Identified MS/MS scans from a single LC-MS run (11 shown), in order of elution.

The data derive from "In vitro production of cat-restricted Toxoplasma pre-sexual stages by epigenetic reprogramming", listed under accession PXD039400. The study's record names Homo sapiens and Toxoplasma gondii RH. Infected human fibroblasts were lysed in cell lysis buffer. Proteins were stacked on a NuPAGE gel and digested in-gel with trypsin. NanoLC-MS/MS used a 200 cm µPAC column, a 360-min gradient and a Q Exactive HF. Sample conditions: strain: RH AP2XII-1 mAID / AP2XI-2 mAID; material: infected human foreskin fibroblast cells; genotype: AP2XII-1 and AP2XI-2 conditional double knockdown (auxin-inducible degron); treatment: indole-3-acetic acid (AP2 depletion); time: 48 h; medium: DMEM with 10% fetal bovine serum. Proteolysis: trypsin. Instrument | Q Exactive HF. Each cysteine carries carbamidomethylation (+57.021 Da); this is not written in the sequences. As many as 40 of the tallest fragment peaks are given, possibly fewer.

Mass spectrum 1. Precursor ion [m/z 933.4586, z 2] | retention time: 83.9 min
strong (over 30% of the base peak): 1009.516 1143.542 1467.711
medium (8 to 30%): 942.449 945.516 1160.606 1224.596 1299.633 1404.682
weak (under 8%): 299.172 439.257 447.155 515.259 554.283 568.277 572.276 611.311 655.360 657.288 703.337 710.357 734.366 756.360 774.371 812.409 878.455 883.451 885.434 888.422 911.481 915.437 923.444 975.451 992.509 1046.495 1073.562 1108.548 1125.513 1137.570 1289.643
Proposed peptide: GAVAVDESQPTTM[Oxidation]LQFR - high, 90%
PTMs: oxidation on M13
Chemical formula: C79H128N22O28S
Calculated monoisotopic mass: 1864.8989 Da
Fragment matches: y5 (710.357), y8 (1009.516), y9 (1137.570), y10 (1224.596), b4 (299.172), y8-CH4SO (945.516), y10-CH4SO (1160.606), y11-CH4SO (1289.643)

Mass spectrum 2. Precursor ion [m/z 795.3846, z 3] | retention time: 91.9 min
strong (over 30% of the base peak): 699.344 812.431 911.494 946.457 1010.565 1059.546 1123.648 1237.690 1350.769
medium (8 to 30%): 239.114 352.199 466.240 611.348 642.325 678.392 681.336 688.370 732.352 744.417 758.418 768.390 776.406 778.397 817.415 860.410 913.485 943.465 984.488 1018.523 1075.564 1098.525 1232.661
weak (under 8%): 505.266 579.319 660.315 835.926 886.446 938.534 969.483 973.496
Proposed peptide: FDQADHPSLWQLEEEQQRK - high, 90%
PTMs: none
Chemical formula: C104H154N30O35
Calculated monoisotopic mass: 2383.1193 Da
Species: Toxoplasma gondii
Fragment matches: y5 (688.370), y6 (817.415), y7 (946.457), y8 (1059.546), y13^2 (835.926), y12-H2O^2 (778.397)

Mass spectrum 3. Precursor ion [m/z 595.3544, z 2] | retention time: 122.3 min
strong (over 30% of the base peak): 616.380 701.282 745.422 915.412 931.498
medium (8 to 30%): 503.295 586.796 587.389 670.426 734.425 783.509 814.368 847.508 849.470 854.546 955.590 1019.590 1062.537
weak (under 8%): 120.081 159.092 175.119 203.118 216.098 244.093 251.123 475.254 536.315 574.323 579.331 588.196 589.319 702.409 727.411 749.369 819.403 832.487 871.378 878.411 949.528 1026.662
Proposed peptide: VATALM[Oxidation]SVILR - high, 90%
PTMs: oxidation on M6
Chemical formula: C52H96N14O15S
Calculated monoisotopic mass: 1188.6900 Da
Species: Toxoplasma gondii
Fragment matches: y1 (175.119), y5 (587.389), y6 (734.425), y7 (847.508), y9 (1019.590), y6-CH4SO (670.426), y7-CH4SO (783.509), y8-CH4SO (854.546), y9-CH4SO (955.590)

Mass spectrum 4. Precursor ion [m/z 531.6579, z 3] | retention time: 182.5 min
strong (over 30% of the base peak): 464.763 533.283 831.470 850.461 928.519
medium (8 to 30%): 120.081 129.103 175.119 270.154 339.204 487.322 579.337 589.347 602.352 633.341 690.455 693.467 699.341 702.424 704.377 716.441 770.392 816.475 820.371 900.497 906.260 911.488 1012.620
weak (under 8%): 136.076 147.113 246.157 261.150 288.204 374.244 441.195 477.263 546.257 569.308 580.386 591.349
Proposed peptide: KLPLQIPVAVGCIGK - high, 90%
PTMs: only the fixed ones
Chemical formula: C73H129N19O18S
Calculated monoisotopic mass: 1591.9484 Da
Species: Toxoplasma gondii
Fragment matches: y1 (147.113), y6 (633.341), y7 (704.377), y9 (900.497), b5 (580.386), b6 (693.467), y1-H2O (129.103)

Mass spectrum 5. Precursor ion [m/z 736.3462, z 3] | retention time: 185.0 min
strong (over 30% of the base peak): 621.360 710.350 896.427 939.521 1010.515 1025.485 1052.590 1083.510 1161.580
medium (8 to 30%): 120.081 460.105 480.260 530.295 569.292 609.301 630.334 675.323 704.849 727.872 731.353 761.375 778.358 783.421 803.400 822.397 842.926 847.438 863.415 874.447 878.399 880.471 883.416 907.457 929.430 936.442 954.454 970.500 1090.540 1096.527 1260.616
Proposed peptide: VYDKEENFVFNFSEFHR - high, 90%
PTMs: none
Chemical formula: C103H139N25O30
Calculated monoisotopic mass: 2206.0120 Da
Species: Toxoplasma gondii
Fragment matches: y5 (675.323), y6 (822.397), y7 (936.442), y8 (1083.510), b7 (878.399), y12-NH3^2 (778.358), imm(F) (120.081)

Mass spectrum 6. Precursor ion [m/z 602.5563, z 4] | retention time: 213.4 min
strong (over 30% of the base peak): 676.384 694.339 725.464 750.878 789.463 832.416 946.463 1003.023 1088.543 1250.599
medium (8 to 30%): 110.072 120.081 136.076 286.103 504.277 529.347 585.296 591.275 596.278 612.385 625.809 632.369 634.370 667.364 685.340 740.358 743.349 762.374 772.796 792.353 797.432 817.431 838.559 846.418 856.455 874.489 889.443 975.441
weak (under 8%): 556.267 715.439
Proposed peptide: FGPTLDLYLHCTDELKESLR - high, 90%
PTMs: only the fixed ones
Chemical formula: C107H167N27O34S
Calculated monoisotopic mass: 2406.1889 Da
Species: Toxoplasma gondii
Fragment matches: y4 (504.277), y5 (632.369), y7 (874.489), y10 (1250.599), y10^2 (625.809), y11^2 (694.339), y12^2 (750.878), y13^2 (832.416), y15^2 (946.463), y16^2 (1003.023), y11-H2O^2 (685.340), b8-H2O (889.443), imm(H) (110.072), imm(F) (120.081), imm(Y) (136.076)

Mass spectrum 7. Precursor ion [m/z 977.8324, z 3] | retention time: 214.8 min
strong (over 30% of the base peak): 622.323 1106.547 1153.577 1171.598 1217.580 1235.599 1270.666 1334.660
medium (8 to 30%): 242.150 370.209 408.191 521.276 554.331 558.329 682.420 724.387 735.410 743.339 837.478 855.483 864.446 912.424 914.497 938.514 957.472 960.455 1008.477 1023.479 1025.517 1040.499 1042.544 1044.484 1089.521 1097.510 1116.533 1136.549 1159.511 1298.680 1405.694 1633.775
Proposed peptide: LQQLASTLTENVNNAVEQNELTLNM[Oxidation]K - very high, 99%
PTMs: oxidation on M25
Chemical formula: C122H207N35O46S
Calculated monoisotopic mass: 2930.4655 Da
Fragment matches: y3 (408.191), y4 (521.276), y5 (622.323), y6 (735.410), y7 (864.446), y9 (1106.547), y10 (1235.599), y11 (1334.660), y12 (1405.694), y14 (1633.775), b2 (242.150), b3 (370.209), b5 (554.331), b8 (855.483), b12 (1298.680), y5-CH4SO (558.329), y8-CH4SO (914.497), y9-NH3 (1089.521), y10-CH4SO (1171.598), y10-H2O (1217.580), y11-CH4SO (1270.666), b7-H2O (724.387), b8-H2O (837.478), b9-H2O (938.514)

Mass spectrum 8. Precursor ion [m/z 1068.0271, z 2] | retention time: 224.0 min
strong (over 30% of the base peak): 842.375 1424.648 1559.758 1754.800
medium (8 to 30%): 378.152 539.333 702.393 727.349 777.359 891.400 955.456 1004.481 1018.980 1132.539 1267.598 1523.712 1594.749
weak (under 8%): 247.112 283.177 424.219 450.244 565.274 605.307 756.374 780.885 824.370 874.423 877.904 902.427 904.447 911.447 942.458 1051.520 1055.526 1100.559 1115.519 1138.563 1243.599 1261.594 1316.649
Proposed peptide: SAPSVVAVYEQLNPDDAFGR - very high, 99%
PTMs: none
Chemical formula: C94H143N25O32
Calculated monoisotopic mass: 2134.0331 Da
Species: Toxoplasma gondii
Fragment matches: y4 (450.244), y5 (565.274), y7 (777.359), y8 (891.400), y9 (1004.481), y10 (1132.539), y11 (1261.594), y12 (1424.648), y13 (1523.712), y14 (1594.749), y10-NH3 (1115.519), b5-H2O (424.219)

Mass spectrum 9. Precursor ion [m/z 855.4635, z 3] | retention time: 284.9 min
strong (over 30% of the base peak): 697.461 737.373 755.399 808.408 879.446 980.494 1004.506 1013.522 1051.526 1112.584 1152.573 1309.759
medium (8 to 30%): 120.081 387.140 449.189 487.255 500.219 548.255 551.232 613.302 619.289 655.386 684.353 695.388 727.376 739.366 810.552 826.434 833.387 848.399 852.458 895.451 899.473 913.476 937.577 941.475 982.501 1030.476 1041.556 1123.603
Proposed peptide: QVVIDEAAQATEPECLIPIVLGAK - high, 90%
PTMs: only the fixed ones
Chemical formula: C113H190N28O37S
Calculated monoisotopic mass: 2563.3567 Da
Fragment matches: y7 (697.461), y8 (810.552), y12 (1309.759), y12^2 (655.386), b6 (684.353), b7 (755.399), b8 (826.434), b7-H2O (737.373), b8-H2O (808.408), int(PECL) (500.219), int(PECLI) (613.302)

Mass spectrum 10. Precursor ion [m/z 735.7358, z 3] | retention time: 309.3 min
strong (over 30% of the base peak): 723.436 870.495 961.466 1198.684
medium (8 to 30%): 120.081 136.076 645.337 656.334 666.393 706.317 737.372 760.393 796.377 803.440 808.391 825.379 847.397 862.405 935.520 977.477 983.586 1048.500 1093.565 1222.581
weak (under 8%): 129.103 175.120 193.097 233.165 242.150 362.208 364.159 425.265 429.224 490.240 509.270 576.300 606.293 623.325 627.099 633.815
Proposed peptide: YPPHELALTAELFGQLIHR - very high, 99%
PTMs: none
Chemical formula: C103H157N27O27
Calculated monoisotopic mass: 2204.1742 Da
Fragment matches: y1 (175.120), y3 (425.265), y5 (666.393), y6 (723.436), y7 (870.495), y8 (983.586), b6 (737.372), b7 (808.391), b10 (1093.565), int(QL) (242.150), int(PPHELA) (645.337), imm(F) (120.081), imm(Y) (136.076)

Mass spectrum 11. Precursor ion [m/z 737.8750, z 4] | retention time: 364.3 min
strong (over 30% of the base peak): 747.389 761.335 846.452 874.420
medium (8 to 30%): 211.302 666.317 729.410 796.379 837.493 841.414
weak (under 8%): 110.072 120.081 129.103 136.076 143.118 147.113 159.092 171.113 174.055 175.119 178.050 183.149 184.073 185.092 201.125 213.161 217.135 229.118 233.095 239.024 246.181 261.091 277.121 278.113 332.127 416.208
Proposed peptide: TVSEHDMDQLLHDILAAGGVVGLDSEVK - high, 90%
PTMs: none
Chemical formula: C126H206N34O45S
Calculated monoisotopic mass: 2947.4597 Da
Fragment matches: y1 (147.113), y2 (246.181), y7 (747.389), y8 (846.452), b2 (201.125), b13^2 (761.335), b15^2 (874.420), y1-H2O (129.103), int(GL-CO) (143.118), int(GL) (171.113), int(DI) (229.118), imm(H) (110.072)